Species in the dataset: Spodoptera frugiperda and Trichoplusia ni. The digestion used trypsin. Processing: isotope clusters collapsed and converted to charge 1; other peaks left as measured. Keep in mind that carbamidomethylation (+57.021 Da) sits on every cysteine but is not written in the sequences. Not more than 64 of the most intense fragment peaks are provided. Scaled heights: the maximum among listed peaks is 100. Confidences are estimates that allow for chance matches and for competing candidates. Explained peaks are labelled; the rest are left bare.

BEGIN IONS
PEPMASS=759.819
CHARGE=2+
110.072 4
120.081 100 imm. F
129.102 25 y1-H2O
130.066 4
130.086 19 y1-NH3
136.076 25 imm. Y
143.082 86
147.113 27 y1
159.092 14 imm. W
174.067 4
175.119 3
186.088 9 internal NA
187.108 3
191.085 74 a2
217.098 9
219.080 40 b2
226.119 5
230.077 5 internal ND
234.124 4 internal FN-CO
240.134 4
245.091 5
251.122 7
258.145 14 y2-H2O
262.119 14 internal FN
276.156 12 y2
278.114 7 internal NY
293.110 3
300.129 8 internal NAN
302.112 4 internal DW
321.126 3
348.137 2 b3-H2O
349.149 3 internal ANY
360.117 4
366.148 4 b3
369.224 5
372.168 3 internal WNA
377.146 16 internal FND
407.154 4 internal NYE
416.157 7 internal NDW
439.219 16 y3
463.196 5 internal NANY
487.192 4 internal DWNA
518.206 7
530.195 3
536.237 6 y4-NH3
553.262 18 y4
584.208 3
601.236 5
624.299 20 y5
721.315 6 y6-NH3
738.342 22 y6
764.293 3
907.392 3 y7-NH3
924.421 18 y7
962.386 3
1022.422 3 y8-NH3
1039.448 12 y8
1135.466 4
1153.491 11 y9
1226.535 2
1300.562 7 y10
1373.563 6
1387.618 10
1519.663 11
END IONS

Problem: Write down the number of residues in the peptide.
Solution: 12 residues long.

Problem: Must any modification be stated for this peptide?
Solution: No modifications to list.

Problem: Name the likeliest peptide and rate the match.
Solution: {"SMFNDWNANYEK": 0.99}

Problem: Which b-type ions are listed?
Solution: b2 and b3.

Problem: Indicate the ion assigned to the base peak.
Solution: The signal at m/z 120.081 corresponds to imm. F, namely the immonium ion of phenylalanine.

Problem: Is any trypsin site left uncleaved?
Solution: No missed cleavages.